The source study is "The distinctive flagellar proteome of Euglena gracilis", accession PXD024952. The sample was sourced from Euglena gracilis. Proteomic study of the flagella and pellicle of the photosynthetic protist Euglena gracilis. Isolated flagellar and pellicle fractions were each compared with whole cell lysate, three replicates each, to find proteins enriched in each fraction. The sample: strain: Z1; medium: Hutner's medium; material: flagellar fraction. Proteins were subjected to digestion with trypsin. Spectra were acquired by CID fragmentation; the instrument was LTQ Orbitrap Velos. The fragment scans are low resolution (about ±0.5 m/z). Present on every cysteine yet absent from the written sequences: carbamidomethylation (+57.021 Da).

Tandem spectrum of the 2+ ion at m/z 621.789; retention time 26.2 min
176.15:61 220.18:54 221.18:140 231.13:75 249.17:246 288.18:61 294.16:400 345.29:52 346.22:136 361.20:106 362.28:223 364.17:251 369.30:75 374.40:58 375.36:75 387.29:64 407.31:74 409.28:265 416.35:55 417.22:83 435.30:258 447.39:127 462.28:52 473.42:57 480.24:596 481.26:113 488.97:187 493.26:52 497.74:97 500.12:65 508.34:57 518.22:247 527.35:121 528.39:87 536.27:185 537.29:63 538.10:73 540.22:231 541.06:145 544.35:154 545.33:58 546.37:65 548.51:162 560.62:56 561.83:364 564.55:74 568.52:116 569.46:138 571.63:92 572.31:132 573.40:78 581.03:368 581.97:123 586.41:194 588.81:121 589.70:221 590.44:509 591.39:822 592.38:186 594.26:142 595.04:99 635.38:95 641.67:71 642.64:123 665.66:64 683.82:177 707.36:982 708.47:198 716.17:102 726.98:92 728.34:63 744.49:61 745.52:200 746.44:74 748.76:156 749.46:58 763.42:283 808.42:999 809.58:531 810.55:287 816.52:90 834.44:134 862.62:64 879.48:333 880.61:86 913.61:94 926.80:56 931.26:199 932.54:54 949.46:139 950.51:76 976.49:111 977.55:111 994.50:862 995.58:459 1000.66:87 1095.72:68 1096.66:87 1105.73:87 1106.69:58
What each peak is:
294.16  y2
409.28  y3
480.24  y4
707.36  y6
808.42  y7
879.48  y8
994.50  y9
497.74  y9^2
548.51  y10^2
249.17  b2
364.17  b3
435.30  b4
536.27  b5
635.38  b6
763.42  b7
834.44  b8
949.46  b9
462.28  y4-18
976.49  y9-18
231.13  b2-18
346.22  b3-18
417.22  b4-18
518.22  b5-18
816.52  b8-18
932.54  b9-17
221.18  a2
407.31  a4
508.34  a5
481.26  y4+i
537.29  b5+i
708.47  y6+i
809.58  y7+i
880.61  y8+i
950.51  b9+i
995.58  y9+i
Potential peptides:
#1 FTDATVQADM[Oxidation]K (confidence 99%)
Calculated monoisotopic mass: 1241.5598 Da | Explained intensity: 51% | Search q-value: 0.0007 | From protein: Heat shock protein 70 (Q6WGI4) | Residues: 59-69 | Measured neutral mass: 1241.563 Da